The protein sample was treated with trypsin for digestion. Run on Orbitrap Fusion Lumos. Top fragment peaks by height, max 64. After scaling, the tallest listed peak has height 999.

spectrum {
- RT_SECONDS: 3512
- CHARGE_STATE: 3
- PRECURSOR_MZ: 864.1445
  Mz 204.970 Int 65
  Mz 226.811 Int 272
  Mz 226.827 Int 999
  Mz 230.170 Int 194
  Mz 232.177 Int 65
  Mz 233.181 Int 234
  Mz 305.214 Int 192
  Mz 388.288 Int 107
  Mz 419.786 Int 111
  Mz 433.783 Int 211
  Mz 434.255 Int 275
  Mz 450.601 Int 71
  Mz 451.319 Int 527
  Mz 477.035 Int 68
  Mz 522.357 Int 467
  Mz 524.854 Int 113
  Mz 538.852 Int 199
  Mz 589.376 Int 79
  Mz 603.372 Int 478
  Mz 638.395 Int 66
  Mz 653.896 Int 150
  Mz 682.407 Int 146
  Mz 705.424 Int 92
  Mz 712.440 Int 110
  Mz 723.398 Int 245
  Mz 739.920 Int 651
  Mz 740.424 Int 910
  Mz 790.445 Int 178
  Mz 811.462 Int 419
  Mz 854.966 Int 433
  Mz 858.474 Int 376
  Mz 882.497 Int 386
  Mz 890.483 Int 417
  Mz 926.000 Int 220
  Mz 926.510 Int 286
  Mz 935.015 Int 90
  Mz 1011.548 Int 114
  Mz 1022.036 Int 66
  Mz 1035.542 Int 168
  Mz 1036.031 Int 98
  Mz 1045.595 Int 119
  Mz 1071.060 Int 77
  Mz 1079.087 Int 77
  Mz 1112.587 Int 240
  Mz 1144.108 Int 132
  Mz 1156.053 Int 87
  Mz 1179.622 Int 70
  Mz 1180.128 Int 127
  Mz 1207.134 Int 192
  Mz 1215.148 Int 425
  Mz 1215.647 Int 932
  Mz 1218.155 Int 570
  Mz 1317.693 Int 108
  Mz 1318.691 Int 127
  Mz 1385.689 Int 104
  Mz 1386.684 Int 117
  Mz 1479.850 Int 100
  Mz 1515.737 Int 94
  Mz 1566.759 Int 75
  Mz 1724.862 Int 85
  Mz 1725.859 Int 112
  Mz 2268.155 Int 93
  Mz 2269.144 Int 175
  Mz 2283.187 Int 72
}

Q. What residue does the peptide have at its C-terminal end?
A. Lysine, K.

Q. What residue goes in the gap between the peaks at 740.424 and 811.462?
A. A difference of 71.038 is observed; it matches alanine (A), residue mass 71.037.

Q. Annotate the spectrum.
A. cleaved tag 305.214; b2(2+) 433.783; b1 434.255; y1 451.319; y2 522.357; b4(2+) 538.852; b5(2+) 603.372; b6(2+) 653.896; b7(2+) 682.407; y3-NH3 723.398; b8(2+) 739.920; y3 740.424; b9(2+) 790.445; y4 811.462; b10(2+) 854.966; prec-NH3(3+) 858.474; y5 882.497; b11(2+) 890.483; b12(2+) 926.000; y6 1011.548; y14(2+) 1079.087; y7 1112.587; y10 1385.689; y10 isotope 1386.684; y13 1724.862; y13 isotope 1725.859

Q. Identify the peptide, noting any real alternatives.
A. [TMTpro]-EK[TMTpro]PLETGDTEAAW[Dioxidation]AK[TMTpro]
Confidence in the match: fairly high

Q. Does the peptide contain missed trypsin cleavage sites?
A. None were missed.